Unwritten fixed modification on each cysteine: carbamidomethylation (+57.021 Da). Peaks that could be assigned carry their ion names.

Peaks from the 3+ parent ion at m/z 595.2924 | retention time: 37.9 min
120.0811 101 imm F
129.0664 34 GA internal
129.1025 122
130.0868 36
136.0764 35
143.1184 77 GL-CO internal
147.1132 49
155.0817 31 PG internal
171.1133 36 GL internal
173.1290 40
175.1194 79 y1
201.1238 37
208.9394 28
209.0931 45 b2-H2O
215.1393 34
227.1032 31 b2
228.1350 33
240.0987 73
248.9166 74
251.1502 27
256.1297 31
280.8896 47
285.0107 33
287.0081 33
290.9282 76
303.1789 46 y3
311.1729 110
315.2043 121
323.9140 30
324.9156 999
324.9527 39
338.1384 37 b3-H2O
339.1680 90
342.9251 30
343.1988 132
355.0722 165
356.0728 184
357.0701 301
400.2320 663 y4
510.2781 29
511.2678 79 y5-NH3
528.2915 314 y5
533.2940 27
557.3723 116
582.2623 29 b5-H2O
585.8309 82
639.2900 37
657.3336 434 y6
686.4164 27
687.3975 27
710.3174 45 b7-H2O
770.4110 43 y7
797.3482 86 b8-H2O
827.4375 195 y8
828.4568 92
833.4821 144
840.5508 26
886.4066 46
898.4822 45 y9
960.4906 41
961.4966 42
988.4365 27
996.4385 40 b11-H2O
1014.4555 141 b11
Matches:
  EPEPFGASAAGLEQPGAR [0.99]
Elemental formula: C77H118N22O27
Calculated mass: 1782.8537 Da
Matched intensity: 41%
Backbone bonds with an ion: 9 of 17
Source protein: Ninein-like protein (NINL, Q9Y2I6)
Taxon: Homo sapiens
Neutral mass: 1782.855 Da

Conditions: The specimen is from Homo sapiens. Proteolytic enzyme: trypsin. Fragmented using HCD.